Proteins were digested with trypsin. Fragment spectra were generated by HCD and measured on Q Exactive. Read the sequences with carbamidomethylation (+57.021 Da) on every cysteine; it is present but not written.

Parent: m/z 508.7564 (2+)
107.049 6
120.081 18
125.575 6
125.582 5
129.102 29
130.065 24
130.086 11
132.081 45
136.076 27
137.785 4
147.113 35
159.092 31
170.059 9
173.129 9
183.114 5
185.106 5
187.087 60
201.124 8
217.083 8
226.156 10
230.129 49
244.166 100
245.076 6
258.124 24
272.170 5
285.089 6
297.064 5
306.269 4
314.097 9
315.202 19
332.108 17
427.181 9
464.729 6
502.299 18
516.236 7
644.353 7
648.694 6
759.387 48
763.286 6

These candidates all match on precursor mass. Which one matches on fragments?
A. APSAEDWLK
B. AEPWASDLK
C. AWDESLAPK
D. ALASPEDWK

C; AWDESLAPK. Tally of matched b and y ions: 1 for A, 1 for B, 6 for C and 1 for D.

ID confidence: firm, 99%
Peak assignments: 244.166 (y2); 230.129 (a2); 759.387 (y7); 147.113 (y1); 159.092 (imm. W); 129.102 (y1-H2O); 258.124 (b2); 315.202 (y3); 332.108 (internal DES); 130.086 (y1-NH3); 226.156 (y2-H2O); 173.129 (internal SL-CO); 314.097 (internal DES-H2O); 217.083 (internal ES); 201.124 (internal SL); 644.353 (y6); 464.729 (y8-NH3 2+); 245.076 (internal DE); 183.114 (internal SL-H2O)